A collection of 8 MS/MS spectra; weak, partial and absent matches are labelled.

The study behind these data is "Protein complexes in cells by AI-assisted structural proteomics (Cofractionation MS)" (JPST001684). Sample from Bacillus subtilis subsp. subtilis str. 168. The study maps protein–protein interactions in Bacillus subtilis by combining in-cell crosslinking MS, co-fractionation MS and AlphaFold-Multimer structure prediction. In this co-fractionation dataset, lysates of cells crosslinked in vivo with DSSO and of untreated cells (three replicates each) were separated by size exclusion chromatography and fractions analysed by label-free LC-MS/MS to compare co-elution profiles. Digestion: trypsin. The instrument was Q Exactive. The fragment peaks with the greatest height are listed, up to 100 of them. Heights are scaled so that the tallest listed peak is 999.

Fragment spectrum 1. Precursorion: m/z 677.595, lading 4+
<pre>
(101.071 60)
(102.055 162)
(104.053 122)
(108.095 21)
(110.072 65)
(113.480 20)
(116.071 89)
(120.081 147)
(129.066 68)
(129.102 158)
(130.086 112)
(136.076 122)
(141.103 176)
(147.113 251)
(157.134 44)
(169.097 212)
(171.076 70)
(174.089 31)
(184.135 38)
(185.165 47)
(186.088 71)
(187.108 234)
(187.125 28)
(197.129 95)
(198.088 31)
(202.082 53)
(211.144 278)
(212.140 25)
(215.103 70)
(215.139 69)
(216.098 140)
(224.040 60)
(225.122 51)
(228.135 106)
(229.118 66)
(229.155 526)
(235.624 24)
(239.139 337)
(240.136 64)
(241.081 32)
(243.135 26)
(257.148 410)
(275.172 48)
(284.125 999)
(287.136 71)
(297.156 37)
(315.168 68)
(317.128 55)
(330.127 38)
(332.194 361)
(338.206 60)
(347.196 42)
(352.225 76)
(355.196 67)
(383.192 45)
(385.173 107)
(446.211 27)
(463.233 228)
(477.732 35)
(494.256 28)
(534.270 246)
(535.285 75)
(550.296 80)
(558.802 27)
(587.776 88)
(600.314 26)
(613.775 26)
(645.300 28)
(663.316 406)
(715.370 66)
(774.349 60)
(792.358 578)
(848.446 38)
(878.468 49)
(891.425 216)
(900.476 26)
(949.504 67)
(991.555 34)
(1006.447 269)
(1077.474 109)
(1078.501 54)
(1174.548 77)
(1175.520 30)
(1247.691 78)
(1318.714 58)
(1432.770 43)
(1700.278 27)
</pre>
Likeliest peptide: E[+14.0157]LLNTLADHLLANTPADVEEAMGQK
ID confidence: favoured
Next best: none
Precursor neutral mass: 2706.351 Da
Interpreted peaks: 147.113 -> y1, 275.172 -> y2, 332.194 -> y3, 463.233 -> y4, 534.270 -> y5, 663.316 -> y6, 792.358 -> y7, 891.425 -> y8, 446.211 -> y8²⁺, 1006.447 -> y9, 1077.474 -> y10, 1174.548 -> y11, 587.776 -> y11²⁺, 257.148 -> b2, 1247.691 -> b11, 1318.714 -> b12, 1432.770 -> b13, 129.102 -> y1-H2O, 130.086 -> y1-NH3, 315.168 -> y3-NH3, 645.300 -> y6-H2O, 774.349 -> y7-H2O, 239.139 -> b2-H2O, 352.225 -> b3-H2O, 558.802 -> b10-H2O²⁺, 900.476 -> b17-NH3²⁺, 949.504 -> b18-H2O²⁺, 116.071 -> a1, 229.155 -> a2, 141.103 -> internal-PA-CO, 169.097 -> internal-PA, 186.088 -> internal-AN, 187.108 -> internal-DV-CO, 197.129 -> internal-TL-H2O, 198.088 -> internal-NT-H2O, 215.103 -> internal-DV, 215.139 -> internal-TL, 216.098 -> internal-NT, 228.135 -> internal-LN, 229.118 -> internal-VE, 284.125 -> internal-PAD, 287.136 -> internal-ANT, 317.128 -> internal-MGQ, 330.127 -> internal-EEA, 383.192 -> internal-PADV, 385.173 -> internal-TPAD, 101.071 -> Q immonium, 102.055 -> E immonium, 104.053 -> M immonium, 110.072 -> H immonium

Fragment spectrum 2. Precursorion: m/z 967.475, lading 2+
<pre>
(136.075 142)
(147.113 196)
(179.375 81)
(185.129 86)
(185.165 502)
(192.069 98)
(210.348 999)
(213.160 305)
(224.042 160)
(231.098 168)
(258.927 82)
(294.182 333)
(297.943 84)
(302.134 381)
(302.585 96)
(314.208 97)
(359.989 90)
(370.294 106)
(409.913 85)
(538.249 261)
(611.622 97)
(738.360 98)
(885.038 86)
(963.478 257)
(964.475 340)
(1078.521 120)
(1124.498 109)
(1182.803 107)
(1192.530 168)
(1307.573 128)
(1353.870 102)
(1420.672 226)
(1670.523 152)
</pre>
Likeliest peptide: LVTEALDNN[+0.9840]PQSIEDFK
ID confidence: uncertain
Next best: LVTEALDN[+0.9840]NPQSIEDFK (outside chance); LVTEALDNNPQ[+0.9840]SIEDFK (outside chance)
The fragments leave the site open.
Organism: Bacillus subtilis
Precursor neutral mass: 1932.935 Da
Interpreted peaks for the first candidate: 147.113 -> y1, 294.182 -> y2, 538.249 -> y4, 738.360 -> y6, 963.478 -> y8, 1307.573 -> y11, 1420.672 -> y12, 213.160 -> b2, 314.208 -> b3, 185.165 -> a2, 185.129 -> internal-AL, 231.098 -> internal-TE, 302.134 -> internal-TEA

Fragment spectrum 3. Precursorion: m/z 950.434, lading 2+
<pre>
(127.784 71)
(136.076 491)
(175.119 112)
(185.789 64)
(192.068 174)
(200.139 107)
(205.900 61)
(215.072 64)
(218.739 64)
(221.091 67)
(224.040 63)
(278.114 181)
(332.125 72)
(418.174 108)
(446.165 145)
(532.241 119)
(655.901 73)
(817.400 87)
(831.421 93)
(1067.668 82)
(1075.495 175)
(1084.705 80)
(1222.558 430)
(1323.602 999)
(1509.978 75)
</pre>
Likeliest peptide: no reliable match
Precursor neutral mass: 1898.853 Da

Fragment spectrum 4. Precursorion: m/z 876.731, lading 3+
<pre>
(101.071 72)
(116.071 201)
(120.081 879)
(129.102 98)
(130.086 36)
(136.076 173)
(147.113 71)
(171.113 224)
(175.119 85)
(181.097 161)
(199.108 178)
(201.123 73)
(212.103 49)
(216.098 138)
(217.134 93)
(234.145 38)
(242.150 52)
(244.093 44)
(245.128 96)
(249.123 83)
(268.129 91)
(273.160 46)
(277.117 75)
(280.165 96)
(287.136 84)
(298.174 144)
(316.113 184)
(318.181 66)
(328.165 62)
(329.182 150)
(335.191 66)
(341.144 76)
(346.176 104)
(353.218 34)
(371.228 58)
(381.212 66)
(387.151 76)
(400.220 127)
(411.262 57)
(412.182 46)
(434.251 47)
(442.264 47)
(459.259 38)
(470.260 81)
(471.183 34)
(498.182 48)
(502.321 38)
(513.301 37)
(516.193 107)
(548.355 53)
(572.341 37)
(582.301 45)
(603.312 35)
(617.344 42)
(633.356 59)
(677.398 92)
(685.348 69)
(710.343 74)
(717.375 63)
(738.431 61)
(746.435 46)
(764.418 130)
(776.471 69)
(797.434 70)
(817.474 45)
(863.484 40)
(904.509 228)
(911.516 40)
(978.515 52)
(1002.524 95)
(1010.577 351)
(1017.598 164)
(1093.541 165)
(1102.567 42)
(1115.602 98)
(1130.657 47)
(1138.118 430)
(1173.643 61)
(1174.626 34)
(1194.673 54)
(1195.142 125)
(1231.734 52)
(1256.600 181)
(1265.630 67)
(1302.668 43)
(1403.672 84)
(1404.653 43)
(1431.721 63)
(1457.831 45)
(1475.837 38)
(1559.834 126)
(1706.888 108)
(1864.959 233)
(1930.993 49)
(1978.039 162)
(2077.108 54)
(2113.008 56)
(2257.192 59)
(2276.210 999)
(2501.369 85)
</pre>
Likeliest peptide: unassigned
Precursor neutral mass: 2627.171 Da

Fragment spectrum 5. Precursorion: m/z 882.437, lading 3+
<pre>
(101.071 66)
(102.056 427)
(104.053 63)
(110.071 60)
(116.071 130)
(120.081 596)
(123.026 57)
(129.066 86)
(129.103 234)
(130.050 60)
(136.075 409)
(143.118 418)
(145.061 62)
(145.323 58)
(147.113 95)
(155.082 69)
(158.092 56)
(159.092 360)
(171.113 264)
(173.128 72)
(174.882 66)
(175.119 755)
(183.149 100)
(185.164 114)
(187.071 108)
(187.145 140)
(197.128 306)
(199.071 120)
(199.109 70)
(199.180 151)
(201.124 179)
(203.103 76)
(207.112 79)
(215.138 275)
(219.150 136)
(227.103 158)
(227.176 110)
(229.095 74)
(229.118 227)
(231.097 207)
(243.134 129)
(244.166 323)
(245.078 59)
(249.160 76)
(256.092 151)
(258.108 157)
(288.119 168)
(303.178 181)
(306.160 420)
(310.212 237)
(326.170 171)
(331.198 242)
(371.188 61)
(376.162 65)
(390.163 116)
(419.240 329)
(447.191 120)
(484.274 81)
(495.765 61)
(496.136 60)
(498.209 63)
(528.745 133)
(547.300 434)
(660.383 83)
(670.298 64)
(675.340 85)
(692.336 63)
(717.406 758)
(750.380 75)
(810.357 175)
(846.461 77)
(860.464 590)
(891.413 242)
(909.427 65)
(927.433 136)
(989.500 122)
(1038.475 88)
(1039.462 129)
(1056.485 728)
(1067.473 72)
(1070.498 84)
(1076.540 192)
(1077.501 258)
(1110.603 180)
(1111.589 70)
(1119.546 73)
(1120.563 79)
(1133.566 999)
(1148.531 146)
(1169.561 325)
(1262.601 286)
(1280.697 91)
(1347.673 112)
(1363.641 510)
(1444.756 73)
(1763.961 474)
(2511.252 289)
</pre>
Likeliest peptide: TPINEDGTVEIITEGSEE[+14.0157]GLQIMR
ID confidence: probable
Next best: none
Modifications: methylation on E18
Formula: C111H185N29O43S
Share of listed intensity explained: 56%
Organism: Bacillus subtilis
Precursor neutral mass: 2644.289 Da
Interpreted peaks: 175.119 -> y1, 306.160 -> y2, 419.240 -> y3, 547.300 -> y4, 660.383 -> y5, 717.406 -> y6, 860.464 -> y7, 989.500 -> y8, 1076.540 -> y9, 1133.566 -> y10, 1262.601 -> y11, 1363.641 -> y12, 199.109 -> b2, 670.298 -> b6, 927.433 -> b9, 1056.485 -> b10, 1169.561 -> b11, 158.092 -> y1-NH3, 810.357 -> b8-H2O, 909.427 -> b9-H2O, 1038.475 -> b10-H2O, 1039.462 -> b10-NH3, 171.113 -> a2, 145.061 -> internal-GS, 173.128 -> internal-TV-CO, 187.071 -> internal-EG, 187.145 -> internal-IT-CO, 197.128 -> internal-IT-H2O, 199.180 -> internal-II-CO, 201.124 -> internal-TV, 203.103 -> internal-TE-CO, 215.138 -> internal-IT, 227.176 -> internal-II, 229.118 -> internal-VE, 231.097 -> internal-TE, 243.134 -> internal-EI, 245.078 -> internal-ED, 288.119 -> internal-TEG, 101.071 -> Q immonium, 102.056 -> E immonium, 104.053 -> M immonium

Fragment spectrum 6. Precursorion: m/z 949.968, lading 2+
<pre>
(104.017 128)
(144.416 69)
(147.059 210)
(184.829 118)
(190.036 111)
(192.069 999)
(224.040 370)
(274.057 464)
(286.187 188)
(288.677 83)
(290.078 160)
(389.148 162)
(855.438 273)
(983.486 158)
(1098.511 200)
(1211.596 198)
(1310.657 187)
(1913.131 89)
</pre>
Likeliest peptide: SLC[+71.0371]DVVLDQPE[+14.0157]NASAPR
ID confidence: outside chance
Next best: SLC[+71.0371]DVVLDQPENASAPR[+14.0157] (outside chance)
The fragments leave the site open.
Precursor neutral mass: 1897.921 Da
Interpreted peaks for the first candidate: 983.486 -> y9, 1098.511 -> y10, 1211.596 -> y11, 1310.657 -> y12, 389.148 -> internal-C[+71.0371]DV

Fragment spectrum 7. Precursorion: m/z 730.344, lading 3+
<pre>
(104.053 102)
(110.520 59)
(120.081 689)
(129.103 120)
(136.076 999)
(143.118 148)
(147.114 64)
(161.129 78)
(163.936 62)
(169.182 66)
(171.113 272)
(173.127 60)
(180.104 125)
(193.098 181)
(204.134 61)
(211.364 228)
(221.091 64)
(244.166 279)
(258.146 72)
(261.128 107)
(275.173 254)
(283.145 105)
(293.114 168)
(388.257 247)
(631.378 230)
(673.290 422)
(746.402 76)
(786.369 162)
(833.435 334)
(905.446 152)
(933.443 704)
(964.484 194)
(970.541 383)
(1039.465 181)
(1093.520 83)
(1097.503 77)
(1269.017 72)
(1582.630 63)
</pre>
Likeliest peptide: no confident match
Precursor neutral mass: 2188.010 Da

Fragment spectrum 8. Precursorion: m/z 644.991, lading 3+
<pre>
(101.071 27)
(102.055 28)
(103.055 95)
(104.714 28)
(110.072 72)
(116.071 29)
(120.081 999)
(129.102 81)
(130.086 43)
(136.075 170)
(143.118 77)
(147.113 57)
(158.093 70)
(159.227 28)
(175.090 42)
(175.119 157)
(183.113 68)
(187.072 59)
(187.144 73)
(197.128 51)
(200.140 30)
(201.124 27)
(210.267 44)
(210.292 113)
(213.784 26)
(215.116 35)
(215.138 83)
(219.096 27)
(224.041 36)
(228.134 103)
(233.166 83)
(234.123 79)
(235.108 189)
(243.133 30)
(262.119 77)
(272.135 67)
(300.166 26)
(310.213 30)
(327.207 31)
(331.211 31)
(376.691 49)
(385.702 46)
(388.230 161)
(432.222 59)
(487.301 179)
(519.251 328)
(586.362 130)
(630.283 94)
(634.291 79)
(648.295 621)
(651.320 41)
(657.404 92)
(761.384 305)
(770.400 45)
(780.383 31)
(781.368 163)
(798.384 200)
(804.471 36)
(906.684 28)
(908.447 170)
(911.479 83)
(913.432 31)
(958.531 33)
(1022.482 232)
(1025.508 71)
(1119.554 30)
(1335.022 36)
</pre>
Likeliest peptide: QITHGNFINFLESE[+14.0157]NR
ID confidence: probable
Next best: none
Modifications: methylation on E14
Formula: C85H129N25O27
Share of listed intensity explained: 65%
Organism: Bacillus subtilis
Precursor neutral mass: 1931.951 Da
Interpreted peaks: 175.119 -> y1, 432.222 -> y3, 519.251 -> y4, 648.295 -> y5, 761.384 -> y6, 908.447 -> y7, 1022.482 -> y8, 651.320 -> b6, 798.384 -> b7, 911.479 -> b8, 1025.508 -> b9, 158.093 -> y1-NH3, 272.135 -> y2-NH3, 630.283 -> y5-H2O, 634.291 -> b6-NH3, 780.383 -> b7-H2O, 781.368 -> b7-NH3, 101.071 -> a1, 187.144 -> internal-IT-CO, 197.128 -> internal-IT-H2O, 200.140 -> internal-IN-CO, 215.138 -> internal-IT, 228.134 -> internal-IN, 234.123 -> internal-NF-CO, 243.133 -> internal-LE, 262.119 -> internal-NF, 102.055 -> E immonium, 110.072 -> H immonium, 120.081 -> F immonium